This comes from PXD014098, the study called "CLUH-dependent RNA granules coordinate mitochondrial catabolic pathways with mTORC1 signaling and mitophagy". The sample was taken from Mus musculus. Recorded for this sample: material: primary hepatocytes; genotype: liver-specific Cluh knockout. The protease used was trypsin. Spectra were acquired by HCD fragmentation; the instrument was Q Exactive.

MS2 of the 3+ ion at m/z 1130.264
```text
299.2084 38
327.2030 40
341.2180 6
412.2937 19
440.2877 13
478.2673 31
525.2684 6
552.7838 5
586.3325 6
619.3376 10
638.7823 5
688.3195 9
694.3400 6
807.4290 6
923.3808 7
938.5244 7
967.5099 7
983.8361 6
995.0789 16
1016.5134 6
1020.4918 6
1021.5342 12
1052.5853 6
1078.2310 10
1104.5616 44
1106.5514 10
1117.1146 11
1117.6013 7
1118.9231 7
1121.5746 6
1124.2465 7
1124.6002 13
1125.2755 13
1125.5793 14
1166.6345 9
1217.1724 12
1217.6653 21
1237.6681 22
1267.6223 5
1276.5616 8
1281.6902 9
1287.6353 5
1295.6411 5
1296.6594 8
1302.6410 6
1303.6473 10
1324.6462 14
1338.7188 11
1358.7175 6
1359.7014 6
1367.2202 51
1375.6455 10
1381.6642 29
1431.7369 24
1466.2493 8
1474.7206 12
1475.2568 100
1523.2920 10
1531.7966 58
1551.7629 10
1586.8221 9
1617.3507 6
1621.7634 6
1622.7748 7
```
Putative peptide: GVGIISEGNETVEDIAARLNIPVNQVNPRDAK
Certainty: 90%
Modifications: none; Molecular formula: C144H242N44O50; Monoisotopic mass: 3387.7746 Da; Backbone bonds with an ion: 15 of 31; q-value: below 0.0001; Source protein: Sodium/potassium-transporting ATPase subunit alpha-1 (Atp1a1, Q8VDN2); Position in protein: 630-661; Protein's organism: Mus musculus; Residues whose order the peaks leave open: G1-V2, G3-I4, A16-I21, P22-N27, P28-K32
Fragment annotation: a4 at 299.2084 | b4 at 327.2030 | int(LNI) at 341.2180 | a5 at 412.2937 | b5 at 440.2877 | y5 at 586.3325 | y11++ at 619.3376 | y17++ at 938.5244 | y18++ at 995.0789 | y19++ at 1052.5853 | y30+++ at 1078.2310 | y20++ at 1117.1146 | p-NH3+++ at 1124.6002 | y21++ at 1166.6345 | y22++ at 1217.1724 | y22++ isotope at 1217.6653 | y11 at 1237.6681 | b13-H2O at 1267.6223 | y23++ at 1281.6902 | y24++ at 1338.7188 | y25-NH3++ at 1358.7175 | y25++ at 1367.2202 | y26++ at 1431.7369 | y27-H2O++ at 1466.2493 | y27++ at 1475.2568 | y28-NH3++ at 1523.2920 | y28++ at 1531.7966